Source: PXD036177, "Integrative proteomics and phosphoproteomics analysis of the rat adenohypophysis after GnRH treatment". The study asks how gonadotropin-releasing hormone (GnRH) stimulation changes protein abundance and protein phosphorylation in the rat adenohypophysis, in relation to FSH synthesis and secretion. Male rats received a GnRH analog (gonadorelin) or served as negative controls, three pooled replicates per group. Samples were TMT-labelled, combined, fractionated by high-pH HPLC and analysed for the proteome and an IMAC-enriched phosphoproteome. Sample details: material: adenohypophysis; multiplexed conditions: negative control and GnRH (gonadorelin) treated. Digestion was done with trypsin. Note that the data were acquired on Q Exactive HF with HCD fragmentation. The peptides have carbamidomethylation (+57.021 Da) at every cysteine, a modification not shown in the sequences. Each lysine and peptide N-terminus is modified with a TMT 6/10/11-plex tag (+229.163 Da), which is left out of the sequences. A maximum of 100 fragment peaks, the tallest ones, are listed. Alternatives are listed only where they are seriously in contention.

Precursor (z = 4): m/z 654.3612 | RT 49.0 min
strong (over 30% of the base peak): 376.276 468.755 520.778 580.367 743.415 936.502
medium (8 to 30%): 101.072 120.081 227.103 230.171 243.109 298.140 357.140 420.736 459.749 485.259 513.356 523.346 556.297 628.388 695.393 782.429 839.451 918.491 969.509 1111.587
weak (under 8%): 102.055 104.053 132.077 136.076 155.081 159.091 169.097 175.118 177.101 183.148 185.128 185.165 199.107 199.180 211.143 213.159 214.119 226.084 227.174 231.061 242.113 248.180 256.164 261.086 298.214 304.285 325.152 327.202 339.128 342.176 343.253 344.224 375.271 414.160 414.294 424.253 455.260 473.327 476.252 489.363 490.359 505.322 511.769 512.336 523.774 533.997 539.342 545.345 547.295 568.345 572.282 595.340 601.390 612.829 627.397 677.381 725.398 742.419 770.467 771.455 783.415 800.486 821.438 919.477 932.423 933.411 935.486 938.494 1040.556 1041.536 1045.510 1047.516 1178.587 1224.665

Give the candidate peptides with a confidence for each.
LAVDDPEAALLVNQPGSDGFK
Confidence in the match: 0.99

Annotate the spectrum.
y(1) = 376.276; y(2) = 523.346; y(3) = 580.367; y(4) = 695.393; y(5) = 782.429; y(6) = 839.451; y(7) = 936.502; y(7)++ = 468.755; b(1) = 343.253; b(2) = 414.294; b(3) = 513.356; b(4) = 628.388; b(5) = 743.415; b(7) = 969.509; b(8) = 1040.556; b(9) = 1111.587; b(10) = 1224.665; y(4)-H2O = 677.381; y(6)-H2O = 821.438; y(7)-H2O = 918.491; y(7)-NH3 = 919.477; y(7)-H2O++ = 459.749; y(8)-H2O++ = 523.774; b(5)-H2O = 725.398; int(PG) = 155.081; int(AL) = 185.128; int(LV-CO) = 185.165; int(PE-CO) = 199.107; int(LL-CO) = 199.180; int(LV) = 213.159; int(VN) = 214.119; int(PE) = 227.103; int(LL) = 227.174; int(DD) = 231.061; int(PGS) = 242.113; int(NQ) = 243.109; int(AAL) = 256.164; int(PEA) = 298.140; int(ALL) = 298.214; int(LVN) = 327.202; int(VNQ) = 342.176; int(PGSD) = 357.140; int(PGSDG) = 414.160; int(LVNQ) = 455.260; Q immonium = 101.072; E immonium = 102.055; F immonium = 120.081; cleaved tag = 230.171

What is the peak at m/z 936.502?
m/z 936.502, ion y(7), the last 7 residues (PGSDGFK), charge 1+.